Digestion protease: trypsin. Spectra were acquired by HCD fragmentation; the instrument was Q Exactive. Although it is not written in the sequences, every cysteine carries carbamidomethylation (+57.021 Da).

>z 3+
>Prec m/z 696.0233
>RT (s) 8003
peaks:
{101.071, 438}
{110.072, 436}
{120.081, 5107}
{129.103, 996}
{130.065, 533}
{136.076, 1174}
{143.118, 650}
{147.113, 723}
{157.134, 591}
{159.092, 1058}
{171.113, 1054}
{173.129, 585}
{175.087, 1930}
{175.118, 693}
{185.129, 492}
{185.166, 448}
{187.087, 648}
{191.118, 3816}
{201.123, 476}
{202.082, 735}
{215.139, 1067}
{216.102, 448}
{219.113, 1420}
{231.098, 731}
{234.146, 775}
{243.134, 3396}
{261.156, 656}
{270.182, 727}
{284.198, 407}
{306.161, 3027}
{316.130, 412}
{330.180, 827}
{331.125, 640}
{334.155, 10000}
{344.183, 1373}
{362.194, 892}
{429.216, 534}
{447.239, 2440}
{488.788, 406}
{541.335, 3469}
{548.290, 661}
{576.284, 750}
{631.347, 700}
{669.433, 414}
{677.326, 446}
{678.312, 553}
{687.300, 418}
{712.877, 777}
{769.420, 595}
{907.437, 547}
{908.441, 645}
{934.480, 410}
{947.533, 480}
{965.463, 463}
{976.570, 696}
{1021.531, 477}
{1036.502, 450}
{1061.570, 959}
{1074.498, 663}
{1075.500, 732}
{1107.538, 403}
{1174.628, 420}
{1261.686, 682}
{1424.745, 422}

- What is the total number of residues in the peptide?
  Residues: 18.

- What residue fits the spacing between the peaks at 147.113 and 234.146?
  Spacing 87.033 -> serine (S), residue mass 87.032.

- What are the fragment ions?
  m/z 120.081: Imm-F
m/z 129.103: y(1)-H2O
m/z 136.076: Imm-Y
m/z 147.113: y(1)
m/z 191.118: a(2)
m/z 219.113: b(2)
m/z 234.146: y(2)
m/z 316.130: b(3)-NH3
m/z 331.125: int NSE
m/z 541.335: y(5)
m/z 631.347: y(11)²⁺
m/z 669.433: y(6)
m/z 712.877: y(12)²⁺
m/z 769.420: y(13)²⁺
m/z 934.480: y(16)²⁺
m/z 947.533: y(8)
m/z 1061.570: y(9)
m/z 1261.686: y(11)
m/z 1424.745: y(12)

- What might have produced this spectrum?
  AFNSELYSLNDYKPPISK 0.99

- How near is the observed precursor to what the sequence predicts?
  The theoretical m/z is 696.0212, which gives an error of +3.0 ppm.

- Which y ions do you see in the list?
  y1, y2, y5, y6, y8, y9, y11, y12, y13 and y16.

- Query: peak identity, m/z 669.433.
  Peak at m/z 669.433, assigned y(6): the last 6 residues (KPPISK), charge 1+.

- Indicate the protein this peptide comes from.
  SR-related CTD associated factor 8 (SCAF8, A0A8V0XMS6, Gallus gallus), residues 6 to 23.